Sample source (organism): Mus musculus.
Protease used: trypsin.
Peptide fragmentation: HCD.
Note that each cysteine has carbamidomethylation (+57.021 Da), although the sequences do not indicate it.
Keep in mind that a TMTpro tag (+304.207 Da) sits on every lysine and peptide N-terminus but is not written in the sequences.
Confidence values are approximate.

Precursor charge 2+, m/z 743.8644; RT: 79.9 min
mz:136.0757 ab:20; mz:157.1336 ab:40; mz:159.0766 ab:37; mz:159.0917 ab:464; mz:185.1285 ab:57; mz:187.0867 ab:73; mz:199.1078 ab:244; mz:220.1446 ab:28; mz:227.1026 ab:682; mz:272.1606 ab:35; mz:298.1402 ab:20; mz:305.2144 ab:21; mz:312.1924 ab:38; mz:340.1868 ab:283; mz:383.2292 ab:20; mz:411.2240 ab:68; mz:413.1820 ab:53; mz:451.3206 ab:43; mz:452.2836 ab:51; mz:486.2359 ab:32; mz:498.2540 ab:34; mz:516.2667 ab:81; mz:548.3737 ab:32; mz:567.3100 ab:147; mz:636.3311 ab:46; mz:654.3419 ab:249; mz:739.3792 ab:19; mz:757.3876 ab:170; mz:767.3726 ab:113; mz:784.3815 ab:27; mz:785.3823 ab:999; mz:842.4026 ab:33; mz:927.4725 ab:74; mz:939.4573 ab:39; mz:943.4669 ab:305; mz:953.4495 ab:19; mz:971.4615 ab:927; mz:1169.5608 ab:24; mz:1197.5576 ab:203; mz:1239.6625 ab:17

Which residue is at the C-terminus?
Serine (S)

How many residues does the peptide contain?
Its length is 10 residues.

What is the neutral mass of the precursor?
Computed: 1485.714 Da. Method: (m/z − 1.00728) × 2.

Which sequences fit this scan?
FDSMWPELAS (secure)

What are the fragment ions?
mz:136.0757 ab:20 ?; mz:157.1336 ab:40 LA-CO internal; mz:159.0766 ab:37 y2-H2O; mz:159.0917 ab:464 immonium W; mz:185.1285 ab:57 LA internal; mz:187.0867 ab:73 ?; mz:199.1078 ab:244 PE-CO internal; mz:220.1446 ab:28 ?; mz:227.1026 ab:682 PE internal; mz:272.1606 ab:35 y3-H2O; mz:298.1402 ab:20 ?; mz:305.2144 ab:21 tag ion; mz:312.1924 ab:38 ?; mz:340.1868 ab:283 PEL internal; mz:383.2292 ab:20 ?; mz:411.2240 ab:68 PELA internal; mz:413.1820 ab:53 WPE internal; mz:451.3206 ab:43 ?; mz:452.2836 ab:51 b1; mz:486.2359 ab:32 ?; mz:498.2540 ab:34 y5-H2O; mz:516.2667 ab:81 y5; mz:548.3737 ab:32 ?; mz:567.3100 ab:147 b2; mz:636.3311 ab:46 b3-H2O; mz:654.3419 ab:249 b3; mz:739.3792 ab:19 ?; mz:757.3876 ab:170 a4; mz:767.3726 ab:113 b4-H2O; mz:784.3815 ab:27 ?; mz:785.3823 ab:999 b4; mz:842.4026 ab:33 ?; mz:927.4725 ab:74 ?; mz:939.4573 ab:39 ?; mz:943.4669 ab:305 a5; mz:953.4495 ab:19 b5-H2O; mz:971.4615 ab:927 b5; mz:1169.5608 ab:24 a7; mz:1197.5576 ab:203 b7; mz:1239.6625 ab:17 ?

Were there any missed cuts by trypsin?
It has none.

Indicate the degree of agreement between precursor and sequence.
We calculate m/z 743.8640, so the error is +0.5 ppm.

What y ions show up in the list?
y5.

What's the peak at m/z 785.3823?
That peak, m/z 785.3823, is b4: the first 4 residues (FDSM), charge 1+.